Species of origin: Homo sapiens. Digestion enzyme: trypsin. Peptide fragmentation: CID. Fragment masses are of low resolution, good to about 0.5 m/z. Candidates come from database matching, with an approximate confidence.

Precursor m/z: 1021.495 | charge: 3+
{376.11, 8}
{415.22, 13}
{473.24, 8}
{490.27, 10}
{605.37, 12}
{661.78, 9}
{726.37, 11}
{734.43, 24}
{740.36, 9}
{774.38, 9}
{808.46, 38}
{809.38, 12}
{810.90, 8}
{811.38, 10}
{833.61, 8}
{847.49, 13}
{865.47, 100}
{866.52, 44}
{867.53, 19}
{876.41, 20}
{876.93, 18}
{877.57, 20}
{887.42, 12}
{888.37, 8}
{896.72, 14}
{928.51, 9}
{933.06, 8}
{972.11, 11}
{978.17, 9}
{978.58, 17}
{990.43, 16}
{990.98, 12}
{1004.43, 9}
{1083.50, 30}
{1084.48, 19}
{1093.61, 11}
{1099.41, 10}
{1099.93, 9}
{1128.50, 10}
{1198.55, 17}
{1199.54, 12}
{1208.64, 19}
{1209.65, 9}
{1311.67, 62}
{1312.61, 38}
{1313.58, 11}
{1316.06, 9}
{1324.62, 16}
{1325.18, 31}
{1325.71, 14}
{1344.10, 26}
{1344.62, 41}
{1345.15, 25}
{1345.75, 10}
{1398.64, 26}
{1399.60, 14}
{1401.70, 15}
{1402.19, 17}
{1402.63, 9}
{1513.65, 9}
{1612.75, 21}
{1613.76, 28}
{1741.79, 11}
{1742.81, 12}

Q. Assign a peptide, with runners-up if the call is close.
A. DGELPVEDDIDLSDVELDDLGK[+304.2071]DEL - 0.99

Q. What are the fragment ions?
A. 865.47: y5, 1311.67: b12, 866.52: y5 13C, 1344.62: b22++, 1312.61: b12 13C, 808.46: y4, 1083.50: b10, 1398.64: b13, 1612.75: b15, 876.41: y13++, 1084.48: b10 13C, 1208.64: y8, 978.58: y6, 1198.55: b11, 990.43: y15++, 1324.62: y21++, 1401.70: b23++, 1399.60: b13 13C, 847.49: y5-H2O, 415.22: b4, 1742.81: b16 13C, 809.38: y4 13C, 1199.54: b11 13C, 1741.79: b16, 1093.61: y7, 1128.50: b21++, 1099.41: b20++, 1513.65: b14, 740.36: b7, 1209.65: y8 13C, 933.06: y14++, 376.11: y3

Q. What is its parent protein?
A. Protein disulfide-isomerase A6 (PDIA6, Q15084), residues 416 to 440.

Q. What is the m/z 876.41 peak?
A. At m/z 876.41: y13++, corresponding to the last 13 residues (SDVELDDLGKDEL), charge 2+.